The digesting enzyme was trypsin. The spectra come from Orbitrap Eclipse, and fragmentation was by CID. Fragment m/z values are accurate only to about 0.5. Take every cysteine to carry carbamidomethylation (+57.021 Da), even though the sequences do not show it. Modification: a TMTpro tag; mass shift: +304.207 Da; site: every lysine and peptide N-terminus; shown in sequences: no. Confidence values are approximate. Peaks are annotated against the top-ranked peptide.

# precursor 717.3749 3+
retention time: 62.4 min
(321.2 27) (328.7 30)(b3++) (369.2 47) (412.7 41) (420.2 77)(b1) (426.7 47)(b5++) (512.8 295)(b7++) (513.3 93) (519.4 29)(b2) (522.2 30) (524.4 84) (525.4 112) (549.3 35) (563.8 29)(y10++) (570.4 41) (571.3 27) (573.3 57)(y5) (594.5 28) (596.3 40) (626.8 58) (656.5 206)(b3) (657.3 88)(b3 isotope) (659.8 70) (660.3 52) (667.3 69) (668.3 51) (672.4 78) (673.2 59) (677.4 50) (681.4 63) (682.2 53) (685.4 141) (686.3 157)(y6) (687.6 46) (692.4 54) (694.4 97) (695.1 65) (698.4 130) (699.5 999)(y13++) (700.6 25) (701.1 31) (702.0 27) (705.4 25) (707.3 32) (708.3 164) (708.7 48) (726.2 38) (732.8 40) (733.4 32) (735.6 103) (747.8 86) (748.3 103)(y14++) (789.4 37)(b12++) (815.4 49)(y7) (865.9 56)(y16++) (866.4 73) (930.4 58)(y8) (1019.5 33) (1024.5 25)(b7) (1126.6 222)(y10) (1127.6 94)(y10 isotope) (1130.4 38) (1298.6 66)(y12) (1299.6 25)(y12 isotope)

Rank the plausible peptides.
DVHPVGDPVDELPATER, near certain

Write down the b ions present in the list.
b1, b2, b3, b5, b7 and b12.